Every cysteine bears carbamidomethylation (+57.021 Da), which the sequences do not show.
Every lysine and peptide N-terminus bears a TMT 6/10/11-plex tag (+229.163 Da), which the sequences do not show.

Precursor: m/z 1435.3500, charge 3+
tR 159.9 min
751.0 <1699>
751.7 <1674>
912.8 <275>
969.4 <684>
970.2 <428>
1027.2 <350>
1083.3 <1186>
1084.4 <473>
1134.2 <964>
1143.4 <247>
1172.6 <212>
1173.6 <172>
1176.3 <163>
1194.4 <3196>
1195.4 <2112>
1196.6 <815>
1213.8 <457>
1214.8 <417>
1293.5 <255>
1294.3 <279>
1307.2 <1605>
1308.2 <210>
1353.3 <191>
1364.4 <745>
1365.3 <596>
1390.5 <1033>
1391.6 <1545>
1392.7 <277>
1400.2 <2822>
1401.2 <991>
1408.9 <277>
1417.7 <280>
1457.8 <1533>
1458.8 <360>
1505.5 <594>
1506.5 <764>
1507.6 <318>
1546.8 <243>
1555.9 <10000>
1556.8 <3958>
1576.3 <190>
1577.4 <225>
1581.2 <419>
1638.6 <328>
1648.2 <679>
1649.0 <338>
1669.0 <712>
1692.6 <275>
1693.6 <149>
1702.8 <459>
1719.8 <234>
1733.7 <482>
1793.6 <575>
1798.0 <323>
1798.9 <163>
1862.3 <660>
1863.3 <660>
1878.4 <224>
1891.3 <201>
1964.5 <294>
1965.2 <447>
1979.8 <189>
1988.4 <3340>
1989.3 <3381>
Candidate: VPPPVFYN(deam)KPPEIDITCWDADPVPEEEEGFEGGD (about even, 45%)
Fragment matches:
1555.9	b23 2+
1988.4	y33 2+
1194.4	y11
1400.2	b20 2+
1195.4	y11 13C
1307.2	b18 2+
1391.6	b20-H2O 2+ or b20-NH3 2+
1457.8	b21 2+
1390.5	y13
1134.2	b16 2+
1506.5	b22 2+
1669.0	b25 2+
1505.5	y14
1733.7	b26 2+
1027.2	b14 2+
1798.0	b27 2+
1964.5	b30 2+
1293.5	y12
1546.8	b23-H2O 2+
1719.8	y28 2+

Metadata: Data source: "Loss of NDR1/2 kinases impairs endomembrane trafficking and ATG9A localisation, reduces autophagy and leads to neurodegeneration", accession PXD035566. The material is from Mus musculus. Digestion of the proteins employed trypsin. Precursors were fragmented using CID; instrument: Orbitrap Eclipse. Fragment tolerance: 0.5 m/z.